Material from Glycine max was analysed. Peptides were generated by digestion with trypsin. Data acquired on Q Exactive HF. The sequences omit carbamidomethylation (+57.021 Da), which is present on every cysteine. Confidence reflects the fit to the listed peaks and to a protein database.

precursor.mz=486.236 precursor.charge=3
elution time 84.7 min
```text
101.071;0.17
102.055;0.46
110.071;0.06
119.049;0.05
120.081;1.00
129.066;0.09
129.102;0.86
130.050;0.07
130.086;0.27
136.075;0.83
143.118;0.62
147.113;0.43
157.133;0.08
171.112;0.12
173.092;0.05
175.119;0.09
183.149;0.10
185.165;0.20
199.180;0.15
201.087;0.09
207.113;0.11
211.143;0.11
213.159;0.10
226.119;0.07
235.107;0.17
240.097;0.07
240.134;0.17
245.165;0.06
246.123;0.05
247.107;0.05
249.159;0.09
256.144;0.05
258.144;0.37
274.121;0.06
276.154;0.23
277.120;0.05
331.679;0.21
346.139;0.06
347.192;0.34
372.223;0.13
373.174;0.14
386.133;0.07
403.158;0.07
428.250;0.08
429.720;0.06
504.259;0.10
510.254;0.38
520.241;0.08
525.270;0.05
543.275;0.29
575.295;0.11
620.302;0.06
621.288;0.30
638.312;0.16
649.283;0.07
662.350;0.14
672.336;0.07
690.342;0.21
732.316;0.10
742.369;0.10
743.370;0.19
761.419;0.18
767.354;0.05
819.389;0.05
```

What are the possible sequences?
GLKEDFEQYAEK, 0.99

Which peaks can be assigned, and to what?
101.071 [Q immonium]; 102.055 [E immonium]; 120.081 [F immonium]; 129.102 [y1-H2O]; 130.086 [y1-NH3]; 136.075 [Y immonium]; 143.118 [a2]; 147.113 [y1]; 171.112 [b2]; 173.092 [internal AE-CO]; 201.087 [internal AE]; 207.113 [internal YA-CO]; 235.107 [internal YA]; 258.144 [y2-H2O]; 276.154 [y2]; 347.192 [y3]; 373.174 [internal KED]; 428.250 [b4]; 510.254 [y4]; 520.241 [internal KEDF]; 525.270 [b5-H2O]; 543.275 [b5]; 620.302 [y5-H2O]; 621.288 [y5-NH3]; 638.312 [y5]; 662.350 [a6]; 672.336 [b6-H2O]; 690.342 [b6]; 767.354 [y6]; 819.389 [b7]

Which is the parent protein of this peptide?
ACB domain-containing protein (C6SXV7), residues 2 to 13 (shared; other genes: 1).

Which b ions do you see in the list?
b2, b4, b5, b6 and b7.

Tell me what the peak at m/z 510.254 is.
The peak at m/z 510.254 is assigned to y4, which represents the last 4 residues (YAEK), charge 1+.